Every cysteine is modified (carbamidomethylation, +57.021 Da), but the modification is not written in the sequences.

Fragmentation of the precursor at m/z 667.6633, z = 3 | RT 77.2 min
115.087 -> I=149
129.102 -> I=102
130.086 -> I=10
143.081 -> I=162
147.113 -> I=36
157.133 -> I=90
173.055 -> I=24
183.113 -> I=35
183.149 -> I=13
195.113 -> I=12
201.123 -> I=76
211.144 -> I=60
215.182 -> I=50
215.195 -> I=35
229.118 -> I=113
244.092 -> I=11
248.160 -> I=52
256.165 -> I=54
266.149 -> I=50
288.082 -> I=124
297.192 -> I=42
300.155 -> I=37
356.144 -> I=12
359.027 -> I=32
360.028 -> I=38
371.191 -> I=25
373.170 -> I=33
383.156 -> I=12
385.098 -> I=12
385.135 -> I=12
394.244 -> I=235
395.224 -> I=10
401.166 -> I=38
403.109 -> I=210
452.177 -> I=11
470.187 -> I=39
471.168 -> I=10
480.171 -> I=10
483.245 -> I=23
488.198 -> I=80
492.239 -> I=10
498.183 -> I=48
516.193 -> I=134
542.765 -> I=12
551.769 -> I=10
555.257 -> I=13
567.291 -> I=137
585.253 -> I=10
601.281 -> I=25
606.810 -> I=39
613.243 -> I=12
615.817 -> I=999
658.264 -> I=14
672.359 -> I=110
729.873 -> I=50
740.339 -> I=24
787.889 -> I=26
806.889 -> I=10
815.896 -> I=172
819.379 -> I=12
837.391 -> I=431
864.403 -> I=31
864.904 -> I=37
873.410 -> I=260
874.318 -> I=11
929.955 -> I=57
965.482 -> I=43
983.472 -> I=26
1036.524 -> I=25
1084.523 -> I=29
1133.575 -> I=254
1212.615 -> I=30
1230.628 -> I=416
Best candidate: AAIDGDDLPPAKPGQCFTK, probability 99%
PTMs: only the fixed ones
Chemical formula: C87H137N23O29S
Monoisotopic mass: 1999.9673 Da
Explained intensity: 85%
Backbone bonds with an ion: 15 of 18
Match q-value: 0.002
Termini: one end was not made by the enzyme
Residues the ladder does not order: G5-D6, G14-Q15
Identified fragments: 115.087: a2, 129.102: y1-H2O, 130.086: y1-NH3, 143.081: b2, 147.113: y1, 173.055: internal-DG, 183.149: internal-LP-CO, 195.113: internal-PP, 201.123: internal-ID-CO, 211.144: internal-LP, 229.118: internal-ID, 248.160: y2, 256.165: b3, 266.149: internal-PPA, 288.082: internal-DGD, 297.192: internal-PAK, 300.155: internal-AID, 371.191: b4, 394.244: internal-PPAK, 395.224: y3, 401.166: internal-IDGD, 403.109: internal-DGDD, 483.245: y8 2+, 555.257: y4, 567.291: y10 2+, 606.810: y11-H2O 2+, 615.817: y11 2+, 658.264: b7, 672.359: y12 2+, 729.873: y13 2+, 740.339: y6, 806.889: y15-H2O 2+, 815.896: y15 2+, 819.379: y7-H2O, 837.391: y7, 864.403: y16-H2O 2+, 864.904: y16-NH3 2+, 873.410: y16 2+, 929.955: y17 2+, 965.482: y8, 1036.524: y9, 1133.575: y10, 1212.615: y11-H2O, 1230.628: y11

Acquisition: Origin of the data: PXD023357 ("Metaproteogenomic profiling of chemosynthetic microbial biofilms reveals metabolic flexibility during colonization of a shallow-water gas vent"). Conditions of this sample: organism: microbial mat metagenome (Epsilon- and Gammaproteobacteria); material: filamentous microbial biofilm; setting: shallow-water marine gas vent, about 3 m depth; extract: total protein, Laemmli buffer and urea, in-gel trypsin digest; method: label-free nanoLC-MS/MS, C18, Q Exactive HF, data-dependent acquisition. Protein cleavage by trypsin.